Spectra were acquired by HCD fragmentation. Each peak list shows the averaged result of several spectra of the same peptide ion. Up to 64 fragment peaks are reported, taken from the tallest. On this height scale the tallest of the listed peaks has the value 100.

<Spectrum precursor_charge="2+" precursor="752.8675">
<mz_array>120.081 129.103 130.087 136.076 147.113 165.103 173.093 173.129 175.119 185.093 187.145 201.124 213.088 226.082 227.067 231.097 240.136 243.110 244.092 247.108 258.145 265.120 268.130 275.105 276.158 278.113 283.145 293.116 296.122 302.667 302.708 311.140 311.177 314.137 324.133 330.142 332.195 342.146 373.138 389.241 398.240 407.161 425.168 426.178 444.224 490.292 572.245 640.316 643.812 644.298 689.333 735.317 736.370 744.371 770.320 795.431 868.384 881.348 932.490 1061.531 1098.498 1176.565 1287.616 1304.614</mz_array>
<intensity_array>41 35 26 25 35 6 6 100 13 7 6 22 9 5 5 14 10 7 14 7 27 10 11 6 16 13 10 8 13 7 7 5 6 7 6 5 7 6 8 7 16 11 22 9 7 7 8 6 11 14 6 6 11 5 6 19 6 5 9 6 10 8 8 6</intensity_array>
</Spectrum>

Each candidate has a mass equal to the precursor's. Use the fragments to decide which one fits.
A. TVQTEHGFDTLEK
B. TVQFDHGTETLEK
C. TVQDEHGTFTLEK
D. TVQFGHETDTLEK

Option C: TVQDEHGTFTLEK. How many b and y ions does each candidate match? 7 for A, 7 for B, 11 for C and 7 for D.

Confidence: 99%
Annotation:
ion	m/z
imm F	120.081
y1-H2O	129.103
y1-NH3	130.087
y1	147.113
a2	173.129
b2	201.124
int(QD)	244.092
y2-H2O	258.145
y2	276.158
b3-H2O	311.177
int(EHG)	324.133
int(QDE)	373.138
y3	389.241
b8-NH3^2	426.178
y4	490.292
y11-H2O^2	643.812
y11-NH3^2	644.298
precursor-NH3^2	744.371
y7	795.431
b8	868.384
y8	932.490
y9	1061.531
b10-H2O	1098.498
y10	1176.565
y11-NH3	1287.616
y11	1304.614